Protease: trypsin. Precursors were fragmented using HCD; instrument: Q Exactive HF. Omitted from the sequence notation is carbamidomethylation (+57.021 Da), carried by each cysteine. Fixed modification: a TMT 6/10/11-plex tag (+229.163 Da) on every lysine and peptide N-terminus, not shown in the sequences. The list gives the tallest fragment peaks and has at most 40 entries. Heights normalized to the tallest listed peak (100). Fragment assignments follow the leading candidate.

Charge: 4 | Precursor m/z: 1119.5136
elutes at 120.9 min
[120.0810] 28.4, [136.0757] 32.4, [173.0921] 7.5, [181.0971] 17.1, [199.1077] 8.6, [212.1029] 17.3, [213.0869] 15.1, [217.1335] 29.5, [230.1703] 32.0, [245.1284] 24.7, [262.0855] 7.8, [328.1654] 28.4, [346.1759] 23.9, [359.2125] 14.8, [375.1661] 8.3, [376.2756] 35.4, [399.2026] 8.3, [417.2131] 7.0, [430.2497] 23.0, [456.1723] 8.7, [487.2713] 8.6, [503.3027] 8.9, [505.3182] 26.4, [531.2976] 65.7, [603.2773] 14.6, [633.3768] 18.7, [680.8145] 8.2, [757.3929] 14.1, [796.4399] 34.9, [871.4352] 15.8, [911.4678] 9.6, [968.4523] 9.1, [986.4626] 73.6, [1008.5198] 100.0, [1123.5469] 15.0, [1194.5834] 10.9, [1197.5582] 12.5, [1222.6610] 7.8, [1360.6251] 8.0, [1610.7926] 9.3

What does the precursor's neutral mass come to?
Mass (neutral) 4474.025 Da, computed as (m/z − 1.00728) × 4.

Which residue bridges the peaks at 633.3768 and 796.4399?
The interval measures 163.0631 and matches tyrosine (Y), residue mass 163.0633.

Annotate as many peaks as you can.
y1 = 376.28, y2 = 505.32, y3 = 633.38, y4 = 796.44, y5 = 911.47, y6 = 1008.52, y7 = 1123.55, y8 = 1194.58, y12 = 1610.79, b1 = 359.21, b2 = 430.25, b3 = 531.30, b5 = 757.39, b6 = 871.44, b7 = 986.46, b9 = 1197.56, b10 = 1360.63, b7-18 = 968.45, a3 = 503.30, int(AT) = 173.09, int(TP-18) = 181.10, int(TP) = 199.11, int(PN) = 212.10, int(DP) = 213.09, int(PF-28) = 217.13, int(PF) = 245.13, int(M(+15.99)N) = 262.09, int(PTF-18) = 328.17, int(PTF) = 346.18, int(PNY) = 375.17, int(PFTA) = 417.21, int(PEND) = 456.17, int(PFTAAD) = 603.28, immonium F = 120.08, immonium Y = 136.08, whole tag = 230.17

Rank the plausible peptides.
EATPENDPNYFM(+15.99)NEPTFYTSDGVPFTAADPDYQEK
Estimated confidence: secure

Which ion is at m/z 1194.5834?
The identity of the m/z 1194.5834 peak is y8: the last 8 residues (ADPDYQEK), charge 1+.

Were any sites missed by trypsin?
The peptide contains none.

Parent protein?
Polyadenylate-binding protein-interacting protein 1 (PAIP1, Q9H074), residues 388 to 422.